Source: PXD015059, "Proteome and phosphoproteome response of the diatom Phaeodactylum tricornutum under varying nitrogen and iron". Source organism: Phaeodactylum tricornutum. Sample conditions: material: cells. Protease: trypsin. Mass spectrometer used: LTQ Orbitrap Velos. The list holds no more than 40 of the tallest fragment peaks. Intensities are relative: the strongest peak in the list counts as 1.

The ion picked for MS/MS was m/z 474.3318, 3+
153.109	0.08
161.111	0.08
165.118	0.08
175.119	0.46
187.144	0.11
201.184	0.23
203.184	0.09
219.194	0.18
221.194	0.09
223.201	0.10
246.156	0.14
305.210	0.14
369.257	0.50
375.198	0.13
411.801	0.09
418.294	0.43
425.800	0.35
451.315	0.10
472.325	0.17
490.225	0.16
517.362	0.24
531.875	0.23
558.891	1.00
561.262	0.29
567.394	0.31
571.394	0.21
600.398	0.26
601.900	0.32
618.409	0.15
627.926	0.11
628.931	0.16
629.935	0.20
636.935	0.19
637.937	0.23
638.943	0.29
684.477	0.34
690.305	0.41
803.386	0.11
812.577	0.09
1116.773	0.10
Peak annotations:
- b5-NH3²⁺, 558.891
- b1²⁺, 369.257
- y1, 175.119
- b2²⁺, 425.800
- y6, 684.477
- b5²⁺, 567.394
- b4²⁺, 531.875
- y5, 571.394
- y4, 472.325
- cleaved tag, 305.210
- b5-NH3, 1116.773
Candidate sequences:
1) [+304.2054]-K[+304.2054]LVLALR	very high, 99%
Calculated monoisotopic mass: 1419.9751 Da | Precursor error: -1.1 ppm | Intensity explained: 43% | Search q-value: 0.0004